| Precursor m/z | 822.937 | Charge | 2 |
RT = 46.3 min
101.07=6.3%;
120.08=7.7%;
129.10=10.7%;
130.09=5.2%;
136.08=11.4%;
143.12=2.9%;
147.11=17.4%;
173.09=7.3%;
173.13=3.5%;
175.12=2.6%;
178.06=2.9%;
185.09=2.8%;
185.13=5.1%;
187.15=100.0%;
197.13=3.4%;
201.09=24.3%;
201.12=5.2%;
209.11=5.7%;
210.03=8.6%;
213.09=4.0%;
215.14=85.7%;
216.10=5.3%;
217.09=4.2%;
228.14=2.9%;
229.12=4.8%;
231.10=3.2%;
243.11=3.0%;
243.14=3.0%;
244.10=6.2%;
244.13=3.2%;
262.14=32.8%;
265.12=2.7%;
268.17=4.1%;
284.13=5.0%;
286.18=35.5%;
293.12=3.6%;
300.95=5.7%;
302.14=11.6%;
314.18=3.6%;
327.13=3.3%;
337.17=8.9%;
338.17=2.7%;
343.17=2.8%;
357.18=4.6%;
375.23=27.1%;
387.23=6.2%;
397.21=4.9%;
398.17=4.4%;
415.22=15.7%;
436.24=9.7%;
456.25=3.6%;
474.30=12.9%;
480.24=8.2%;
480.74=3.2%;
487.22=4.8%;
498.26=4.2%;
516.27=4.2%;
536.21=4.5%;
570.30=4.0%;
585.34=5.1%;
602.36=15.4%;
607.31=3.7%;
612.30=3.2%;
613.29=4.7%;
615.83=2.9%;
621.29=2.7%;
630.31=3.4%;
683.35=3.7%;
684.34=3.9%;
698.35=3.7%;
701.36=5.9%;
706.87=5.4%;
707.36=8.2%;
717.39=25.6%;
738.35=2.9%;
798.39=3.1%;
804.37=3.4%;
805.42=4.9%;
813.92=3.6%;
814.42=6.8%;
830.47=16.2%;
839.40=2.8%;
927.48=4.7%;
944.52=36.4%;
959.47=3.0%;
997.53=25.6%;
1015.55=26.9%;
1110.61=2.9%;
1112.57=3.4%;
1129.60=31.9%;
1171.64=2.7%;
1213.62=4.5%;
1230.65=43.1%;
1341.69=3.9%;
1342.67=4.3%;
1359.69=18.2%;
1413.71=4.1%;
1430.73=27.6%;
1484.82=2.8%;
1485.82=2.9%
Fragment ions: 101.07 immonium Q; 129.10 y1-H2O; 130.09 y1-NH3; 147.11 y1; 173.09 AE-CO internal; 185.13 LA internal; 187.15 a2; 197.13 b2-H2O; 201.09 AE internal; 201.12 LD-CO internal; 213.09 ET-H2O internal; 215.14 b2; 216.10 TN internal; 228.14 NL internal; 229.12 LD internal; 231.10 ET internal; 244.10 DQ internal; 244.13 y2-H2O; 262.14 y2; 268.17 b3-H2O; 284.13 AET-H2O internal; 286.18 b3; 302.14 AET internal; 314.18 LAE internal; 343.17 NLD internal; 357.18 LDQ internal; 375.23 y3; 387.23 a4; 397.21 b4-H2O; 415.22 b4; 456.25 LDQV internal; 474.30 y4; 498.26 b5-H2O; 516.27 b5; 602.36 y5; 607.31 y11-NH3++; 612.30 b6-H2O; 613.29 b6-NH3; 615.83 y11++; 630.31 b6; 701.36 b7; 706.87 y13-H2O++; 707.36 y13-NH3++; 717.39 y6; 814.42 parent-NH3++; 830.47 y7; 927.48 y8-NH3; 944.52 y8; 1015.55 y9; 1112.57 y10-NH3; 1129.60 y10; 1213.62 y11-NH3; 1230.65 y11; 1341.69 y12-H2O; 1342.67 y12-NH3; 1359.69 y12; 1413.71 y13-NH3; 1430.73 y13
Match: TLAETNANLDQVIDK (very high, 99%)
Modifications: none
Formula: C69H117N19O27
Theoretical neutral mass: 1643.8366 Da
Explained intensity: 79%
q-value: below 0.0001
Protein: Xylose isomerase (xylA, A0AB35FZT3)
Species: Leuconostoc gelidum
Stretches of unproven order: T1-L2

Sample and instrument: Sample details: material: bacterial cells; medium: meat simulation medium; time: exponential growth phase. The protein sample was treated with trypsin for digestion. Spectra from Q Exactive HF-X, fragmentation method HCD.